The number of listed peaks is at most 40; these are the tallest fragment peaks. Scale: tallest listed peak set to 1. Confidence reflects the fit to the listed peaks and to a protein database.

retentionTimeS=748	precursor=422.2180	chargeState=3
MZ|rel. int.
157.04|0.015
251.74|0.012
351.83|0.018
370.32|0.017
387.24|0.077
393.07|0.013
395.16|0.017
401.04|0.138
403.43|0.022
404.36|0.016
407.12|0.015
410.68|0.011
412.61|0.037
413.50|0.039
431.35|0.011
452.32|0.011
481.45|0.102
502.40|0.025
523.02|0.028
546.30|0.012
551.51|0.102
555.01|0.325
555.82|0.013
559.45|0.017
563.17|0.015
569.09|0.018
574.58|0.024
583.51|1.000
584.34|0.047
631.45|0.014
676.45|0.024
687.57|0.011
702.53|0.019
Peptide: VGM[Oxidation]MQAEVQKK
P(correct): 0.85
Lower-ranked matches: VGMM[Oxidation]QAEVQKK, 0.15
These differ only in where the modification sits.
Elemental formula: C52H93N15O17S2 | Theoretical neutral mass: 1263.6315 Da | Precursor mass error: +0.5 ppm | Intensity explained: 66% | Cleavages seen: 5 of 10 | Residues whose order the peaks leave open: M4-E7, Q9-K11
Ion assignments, assuming the first:
mz,ion
583.51,y10²⁺
555.01,y9²⁺
481.45,y8²⁺
502.40,y4
574.58,y10-H2O²⁺
403.43,y3

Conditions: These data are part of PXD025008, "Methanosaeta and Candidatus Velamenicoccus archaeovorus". Recorded for this sample: run type: fraction series; organism: Methanosaeta and Candidatus Velamenicoccus archaeovorus (enrichment culture); material: cells; medium: methanogenic medium with limonene as carbon source; fraction: gel slice 10. Peptides were generated by digestion with trypsin. Spectra from LTQ Orbitrap Velos, fragmentation method CID. Low-resolution MS/MS; allow 0.5 m/z on fragment masses.